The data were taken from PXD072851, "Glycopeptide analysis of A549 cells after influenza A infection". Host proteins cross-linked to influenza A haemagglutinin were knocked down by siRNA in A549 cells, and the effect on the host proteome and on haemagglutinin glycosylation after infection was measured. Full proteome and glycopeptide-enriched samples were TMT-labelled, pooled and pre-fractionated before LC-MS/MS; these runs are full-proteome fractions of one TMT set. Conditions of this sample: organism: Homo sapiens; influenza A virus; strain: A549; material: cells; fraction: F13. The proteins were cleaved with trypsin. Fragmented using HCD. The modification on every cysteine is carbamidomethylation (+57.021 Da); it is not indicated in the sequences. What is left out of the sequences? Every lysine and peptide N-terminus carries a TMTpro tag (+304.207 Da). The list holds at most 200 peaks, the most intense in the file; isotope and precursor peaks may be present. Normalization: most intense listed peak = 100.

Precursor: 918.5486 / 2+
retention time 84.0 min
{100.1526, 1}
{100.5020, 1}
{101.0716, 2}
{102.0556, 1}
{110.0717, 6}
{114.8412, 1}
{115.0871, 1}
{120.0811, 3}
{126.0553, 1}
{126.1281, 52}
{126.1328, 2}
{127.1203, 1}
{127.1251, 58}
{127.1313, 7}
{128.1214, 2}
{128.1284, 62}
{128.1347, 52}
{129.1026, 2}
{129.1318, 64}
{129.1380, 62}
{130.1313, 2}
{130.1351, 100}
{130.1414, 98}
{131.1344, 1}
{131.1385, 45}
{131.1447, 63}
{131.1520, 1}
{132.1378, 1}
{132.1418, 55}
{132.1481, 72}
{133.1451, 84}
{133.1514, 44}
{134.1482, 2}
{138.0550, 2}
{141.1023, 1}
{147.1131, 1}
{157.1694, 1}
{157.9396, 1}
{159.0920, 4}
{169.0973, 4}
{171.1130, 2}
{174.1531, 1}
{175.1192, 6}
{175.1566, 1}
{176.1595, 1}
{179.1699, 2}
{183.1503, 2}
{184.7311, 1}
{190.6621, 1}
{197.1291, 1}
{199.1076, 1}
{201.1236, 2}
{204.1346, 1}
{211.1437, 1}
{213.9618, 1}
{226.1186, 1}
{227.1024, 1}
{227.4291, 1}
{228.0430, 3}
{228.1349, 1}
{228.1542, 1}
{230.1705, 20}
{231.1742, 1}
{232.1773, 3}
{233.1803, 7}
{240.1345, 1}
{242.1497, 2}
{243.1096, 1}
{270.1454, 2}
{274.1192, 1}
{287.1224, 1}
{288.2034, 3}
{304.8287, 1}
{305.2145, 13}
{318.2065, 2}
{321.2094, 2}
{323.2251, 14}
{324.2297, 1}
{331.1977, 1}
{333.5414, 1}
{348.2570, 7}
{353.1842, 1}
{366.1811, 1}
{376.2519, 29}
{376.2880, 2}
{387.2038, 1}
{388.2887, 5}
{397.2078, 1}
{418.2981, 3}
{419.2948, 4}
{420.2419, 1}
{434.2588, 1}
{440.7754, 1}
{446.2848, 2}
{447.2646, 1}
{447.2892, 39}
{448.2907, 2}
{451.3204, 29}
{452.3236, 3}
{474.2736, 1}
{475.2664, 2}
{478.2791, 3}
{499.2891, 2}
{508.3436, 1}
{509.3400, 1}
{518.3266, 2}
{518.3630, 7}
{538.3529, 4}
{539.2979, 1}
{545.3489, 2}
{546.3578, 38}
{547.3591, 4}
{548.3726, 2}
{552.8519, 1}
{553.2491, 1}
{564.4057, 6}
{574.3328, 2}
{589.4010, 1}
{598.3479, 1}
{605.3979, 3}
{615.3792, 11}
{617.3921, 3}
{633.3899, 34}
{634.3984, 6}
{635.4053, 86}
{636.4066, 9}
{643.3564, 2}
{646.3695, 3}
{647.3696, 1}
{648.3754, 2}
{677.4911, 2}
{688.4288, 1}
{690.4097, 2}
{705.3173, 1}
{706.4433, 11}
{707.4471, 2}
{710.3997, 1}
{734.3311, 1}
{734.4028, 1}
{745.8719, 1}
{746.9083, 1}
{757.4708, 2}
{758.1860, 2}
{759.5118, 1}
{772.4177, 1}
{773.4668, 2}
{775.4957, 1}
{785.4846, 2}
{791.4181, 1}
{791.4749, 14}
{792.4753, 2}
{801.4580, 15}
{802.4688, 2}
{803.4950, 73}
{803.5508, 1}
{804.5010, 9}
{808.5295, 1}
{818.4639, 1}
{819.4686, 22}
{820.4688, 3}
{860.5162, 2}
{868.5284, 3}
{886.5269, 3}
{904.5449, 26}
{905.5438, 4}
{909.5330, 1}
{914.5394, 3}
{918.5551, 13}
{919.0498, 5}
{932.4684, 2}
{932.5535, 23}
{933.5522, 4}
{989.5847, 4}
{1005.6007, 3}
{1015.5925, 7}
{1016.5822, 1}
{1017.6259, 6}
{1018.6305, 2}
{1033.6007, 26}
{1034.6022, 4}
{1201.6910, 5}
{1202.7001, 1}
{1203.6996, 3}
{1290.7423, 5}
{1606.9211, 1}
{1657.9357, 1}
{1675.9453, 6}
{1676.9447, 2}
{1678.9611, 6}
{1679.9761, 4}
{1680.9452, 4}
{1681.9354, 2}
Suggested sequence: AAVSWLTPAPSK, 99%
PTMs: only the fixed ones
Formula: C73[13C]14H140N16[15N]4O22
Calculated mass: 1835.0802 Da
Share of listed intensity explained: 86%
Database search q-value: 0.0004
Protein match: Interferon-stimulated 20 kDa exonuclease-like 2 (ISG20L2, Q9H9L3)
Protein positions: 96-107
Species: Homo sapiens
Matched peaks: 126.13 -> reporter, 126.13 -> reporter, 127.12 -> reporter, 127.13 -> reporter, 127.13 -> reporter, 128.12 -> reporter, 128.13 -> reporter, 128.13 -> reporter, 129.13 -> reporter, 129.14 -> reporter, 130.13 -> reporter, 130.14 -> reporter, 130.14 -> reporter, 131.13 -> reporter, 131.14 -> reporter, 131.14 -> reporter, 132.14 -> reporter, 132.14 -> reporter, 132.15 -> reporter, 133.15 -> reporter, 133.15 -> reporter, 134.15 -> reporter, 141.10 -> internal PA-CO, 159.09 -> immonium W, 169.10 -> internal PA, 171.11 -> internal AV, 199.11 -> internal TP, 270.15 -> internal TPA, 274.12 -> internal SW, 305.21 -> whole tag, 348.26 -> a1, 353.18 -> internal PAPS, 376.25 -> b1, 387.20 -> internal SWL, 419.29 -> a2, 447.29 -> b2, 448.29 -> b2 isotope, 451.32 -> y1, 452.32 -> y1 isotope, 518.36 -> a3, 538.35 -> y2, 546.36 -> b3, 547.36 -> b3 isotope, 605.40 -> a4, 615.38 -> b4-H2O, 617.39 -> y3-H2O, 633.39 -> b4, 634.40 -> b4 isotope, 635.41 -> y3, 636.41 -> y3 isotope, 688.43 -> y4-H2O, 706.44 -> y4, 707.45 -> y4 isotope, 785.48 -> y5-H2O, 791.47 -> a5, 792.48 -> a5 isotope, 801.46 -> b5-H2O, 803.50 -> y5, 804.50 -> y5 isotope, 819.47 -> b5, 820.47 -> b5 isotope, 886.53 -> y6-H2O, 904.54 -> y6, 905.54 -> y6 isotope, 914.54 -> b6-H2O, 932.55 -> b6, 933.55 -> b6 isotope, 1005.60 -> a7, 1015.59 -> b7-H2O, 1017.63 -> y7, 1018.63 -> y7 isotope, 1033.60 -> b7, 1034.60 -> b7 isotope, 1201.69 -> b9, 1202.70 -> b9 isotope, 1203.70 -> y8, 1290.74 -> y9